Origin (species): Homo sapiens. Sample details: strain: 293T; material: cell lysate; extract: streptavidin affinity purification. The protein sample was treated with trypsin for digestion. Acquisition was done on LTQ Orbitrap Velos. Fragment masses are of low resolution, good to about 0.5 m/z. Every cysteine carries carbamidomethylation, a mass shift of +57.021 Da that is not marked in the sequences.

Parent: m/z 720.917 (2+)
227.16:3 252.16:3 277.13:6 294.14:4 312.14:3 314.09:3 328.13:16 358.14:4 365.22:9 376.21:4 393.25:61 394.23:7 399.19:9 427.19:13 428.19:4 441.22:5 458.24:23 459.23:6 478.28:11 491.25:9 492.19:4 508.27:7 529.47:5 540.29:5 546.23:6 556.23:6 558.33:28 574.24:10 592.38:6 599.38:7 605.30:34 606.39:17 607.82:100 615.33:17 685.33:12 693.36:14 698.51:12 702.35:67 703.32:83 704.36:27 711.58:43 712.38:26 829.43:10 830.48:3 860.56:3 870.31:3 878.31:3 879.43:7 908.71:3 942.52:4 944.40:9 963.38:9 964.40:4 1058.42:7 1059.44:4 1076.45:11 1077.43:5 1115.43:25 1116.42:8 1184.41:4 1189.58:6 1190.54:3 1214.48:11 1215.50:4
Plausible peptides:
1. LLVGNDDVHIIAR(+6) [99%]
PTMs: a heavy SILAC label on R13
Molecular formula: C57[13C]6H107N19O19
Calculated mass: 1439.8192 Da
Matched intensity: 36%
Bonds covered: 8 of 12
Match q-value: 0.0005
Protein match: E3 ubiquitin-protein ligase HUWE1 (HUWE1, Q7Z6Z7)
Protein positions: 2606-2618
Organism: Homo sapiens
Measured neutral mass: 1439.819 Da
Stretches of unproven order: G4-N5, D7-V8, A12-R13
Matched peaks: {"b2": 227.16, "y2": 252.16, "y3 or b4-H2O": 365.22, "y4": 478.28, "y10++": 558.33, "y11++": 607.82, "y5": 615.33, "precursor-H2O++": 711.58, "y7": 829.43, "y7 isotope": 830.48, "y8": 944.40, "b9": 963.38, "b9 isotope": 964.40, "b10": 1076.45, "b10 isotope": 1077.43, "y10": 1115.43, "y10 isotope": 1116.42, "b11": 1189.58, "b11 isotope": 1190.54, "y11": 1214.48, "y11 isotope": 1215.50}